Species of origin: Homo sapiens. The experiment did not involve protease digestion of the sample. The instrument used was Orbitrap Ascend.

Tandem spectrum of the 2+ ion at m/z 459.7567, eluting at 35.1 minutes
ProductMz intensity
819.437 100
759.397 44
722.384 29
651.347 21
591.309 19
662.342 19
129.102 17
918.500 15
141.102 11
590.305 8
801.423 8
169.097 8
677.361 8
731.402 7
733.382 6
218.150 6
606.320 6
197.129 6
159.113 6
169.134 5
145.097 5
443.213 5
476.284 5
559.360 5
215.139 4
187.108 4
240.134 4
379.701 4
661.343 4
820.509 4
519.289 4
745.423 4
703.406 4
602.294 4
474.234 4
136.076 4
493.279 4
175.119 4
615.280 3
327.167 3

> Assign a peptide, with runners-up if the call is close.
VPASAFQKA
Match probability: 99%

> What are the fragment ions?
218.150 [y2 +KA], 493.279 [y4 +FQ], 651.347 [y6 +SA], 722.384 [y7 +A], 819.437 [y8 +P], 197.129 [b2 +VP], 801.423 [y8-H2O], 169.134 [a2], 918.500 [precursor], 141.102 [internal PA-CO], 169.097 [internal PA], 327.167 [internal PASA], 474.234 [internal PASAF], 602.294 [internal PASAFQ]

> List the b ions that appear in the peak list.
b2.

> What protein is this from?
Caveolae-associated protein 3 (CAVIN3, Q969G5), residues 133 to 141.

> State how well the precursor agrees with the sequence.
The calculated m/z is 459.7558, so the error is +1.9 ppm.